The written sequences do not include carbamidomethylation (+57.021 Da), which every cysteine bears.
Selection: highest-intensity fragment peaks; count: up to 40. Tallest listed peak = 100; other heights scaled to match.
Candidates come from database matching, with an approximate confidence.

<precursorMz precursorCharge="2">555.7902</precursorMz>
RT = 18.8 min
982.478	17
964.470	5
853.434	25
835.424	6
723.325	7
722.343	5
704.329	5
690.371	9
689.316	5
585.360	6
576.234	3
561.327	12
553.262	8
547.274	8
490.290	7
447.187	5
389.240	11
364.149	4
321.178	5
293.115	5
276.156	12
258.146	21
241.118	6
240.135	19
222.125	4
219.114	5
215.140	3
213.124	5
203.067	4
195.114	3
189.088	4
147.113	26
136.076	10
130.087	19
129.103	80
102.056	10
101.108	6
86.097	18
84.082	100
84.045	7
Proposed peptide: KEYEATLEK
How sure: confident, 99%
Close rivals: nothing close
Mods: none | Formula: C49H79N11O18 | Bonds covered: 8 of 8 | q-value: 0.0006 | Termini: one end was not made by the enzyme
Annotation: {"84.045": "immonium E-H2O", "84.082": "immonium K-NH3", "86.097": "immonium L/I", "101.108": "a1", "102.056": "immonium E", "129.103": "y1-H2O", "130.087": "y1-NH3", "136.076": "immonium Y", "147.113": "y1", "215.140": "internal TL", "240.135": "b2-H2O", "241.118": "b2-NH3", "258.146": "b2", "276.156": "y2", "293.115": "internal EY", "389.240": "y3", "490.290": "y4", "547.274": "p-NH3++", "561.327": "y5", "690.371": "y6", "704.329": "b6-H2O", "722.343": "b6", "835.424": "b7", "853.434": "y7", "964.470": "b8", "982.478": "y8"}

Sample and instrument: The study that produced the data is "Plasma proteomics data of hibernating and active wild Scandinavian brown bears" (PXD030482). Species sampled: Ursus arctos arctos. Sample details: material: blood plasma (EDTA); extract: 50K MWCO filter permeate. Protein digestion was performed with trypsin. Data were collected with HCD fragmentation on Q Exactive HF.